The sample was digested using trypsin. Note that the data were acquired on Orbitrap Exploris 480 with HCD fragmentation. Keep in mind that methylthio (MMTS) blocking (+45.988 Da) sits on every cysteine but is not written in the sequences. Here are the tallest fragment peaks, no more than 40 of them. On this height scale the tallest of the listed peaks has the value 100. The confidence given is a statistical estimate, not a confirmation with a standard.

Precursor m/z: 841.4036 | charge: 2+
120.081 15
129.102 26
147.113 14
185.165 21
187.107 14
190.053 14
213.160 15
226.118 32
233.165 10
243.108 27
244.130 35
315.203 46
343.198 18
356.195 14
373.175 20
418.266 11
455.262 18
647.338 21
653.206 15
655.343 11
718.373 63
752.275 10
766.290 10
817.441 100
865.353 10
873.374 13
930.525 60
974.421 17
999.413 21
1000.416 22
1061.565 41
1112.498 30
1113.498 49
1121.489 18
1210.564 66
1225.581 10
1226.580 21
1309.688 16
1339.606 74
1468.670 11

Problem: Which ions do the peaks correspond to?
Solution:
- 129.10: y1-H2O
- 147.11: y1
- 187.11: b2
- 226.12: b3-H2O
- 244.13: b3
- 315.20: a4
- 343.20: b4
- 373.18: internal-SGVE
- 418.27: y4
- 647.34: y6
- 718.37: y7
- 752.28: b7
- 817.44: y8
- 930.53: y9
- 1061.57: y10
- 1210.56: y11
- 1339.61: y12

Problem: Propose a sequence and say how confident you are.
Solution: VSGVECMIVANDATVK
Probability correct: 0.99
Apparently also in the isolation window: VINQILTEMDGMSTK (2+, m/z 840.43): b2 213.16, b4 455.26, y9 999.41, y10 1112.50, y11 1225.58